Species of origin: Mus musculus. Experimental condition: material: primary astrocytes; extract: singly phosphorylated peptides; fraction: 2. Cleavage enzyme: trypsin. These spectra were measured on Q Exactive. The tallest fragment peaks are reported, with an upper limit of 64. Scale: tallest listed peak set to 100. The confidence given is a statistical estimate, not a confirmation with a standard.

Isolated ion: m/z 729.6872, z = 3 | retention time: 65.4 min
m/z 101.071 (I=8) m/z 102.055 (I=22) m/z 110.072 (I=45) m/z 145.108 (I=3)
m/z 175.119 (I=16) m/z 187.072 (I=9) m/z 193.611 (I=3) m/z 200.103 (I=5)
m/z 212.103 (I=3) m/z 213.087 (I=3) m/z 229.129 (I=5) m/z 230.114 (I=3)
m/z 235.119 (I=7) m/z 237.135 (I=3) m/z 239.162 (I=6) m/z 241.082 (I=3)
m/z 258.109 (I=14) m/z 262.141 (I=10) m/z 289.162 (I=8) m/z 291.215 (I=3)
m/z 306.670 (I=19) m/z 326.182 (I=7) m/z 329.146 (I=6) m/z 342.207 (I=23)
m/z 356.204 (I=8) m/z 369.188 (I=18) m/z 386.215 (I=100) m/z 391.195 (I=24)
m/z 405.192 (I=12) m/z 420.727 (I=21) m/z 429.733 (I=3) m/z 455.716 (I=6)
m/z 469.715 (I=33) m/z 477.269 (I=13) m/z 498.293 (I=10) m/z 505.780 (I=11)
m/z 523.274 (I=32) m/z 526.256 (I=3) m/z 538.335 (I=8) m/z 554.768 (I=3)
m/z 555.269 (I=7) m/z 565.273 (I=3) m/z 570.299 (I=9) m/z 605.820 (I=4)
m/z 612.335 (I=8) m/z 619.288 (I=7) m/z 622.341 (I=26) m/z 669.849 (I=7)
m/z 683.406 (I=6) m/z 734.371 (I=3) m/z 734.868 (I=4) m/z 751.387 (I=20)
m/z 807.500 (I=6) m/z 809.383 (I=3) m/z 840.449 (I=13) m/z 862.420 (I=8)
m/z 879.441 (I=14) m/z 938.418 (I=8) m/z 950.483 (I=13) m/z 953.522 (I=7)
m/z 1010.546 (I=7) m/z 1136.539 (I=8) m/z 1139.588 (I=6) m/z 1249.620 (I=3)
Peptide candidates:
#1 (+144.10)-RQS(+79.97)NVELGEAQEVHPGGR [0.99]
Modified residues: an iTRAQ 4-plex tag on the N-terminus and phosphorylation on S3
Matched intensity: 84%
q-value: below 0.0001
Protein's organism: Mus musculus
Neutral mass: 2186.040 Da
Order not shown by the fragments: R1-V5
Identified fragments:
386.215  y4
110.072  Imm-H
469.715  b6²⁺
523.274  y5
622.341  y6
102.055  Imm-E
420.727  b6-H3PO4²⁺
751.387  y7
306.670  b4-H3PO4²⁺
369.188  y4-NH3
175.119  y1
879.441  y8
258.109  int. QE
477.269  b7-H3PO4²⁺
840.449  b6-H3PO4
950.483  y9
405.192  b5²⁺
505.780  b8-H3PO4²⁺
498.293  b3-H3PO4
262.141  y5²⁺
187.072  int. GE
570.299  b9-H3PO4²⁺
101.071  Imm-Q
289.162  y3
356.204  b5-H3PO4²⁺
938.418  b6
612.335  b4-H3PO4
1136.539  y11
862.420  y8-NH3
619.288  b9²⁺
235.119  int. HP
1010.546  b8-H3PO4
669.849  b11-H3PO4²⁺
953.522  b7-H3PO4
1139.588  b9-H3PO4
329.146  int. EAQ
200.103  int. AQ
605.820  b10-H3PO4²⁺
809.383  b5
1249.620  y12
212.103  int. PGG
237.135  int. VH
526.256  b7²⁺
145.108  intact tag
554.768  b8²⁺
230.114  int. QE-CO
193.611  y4²⁺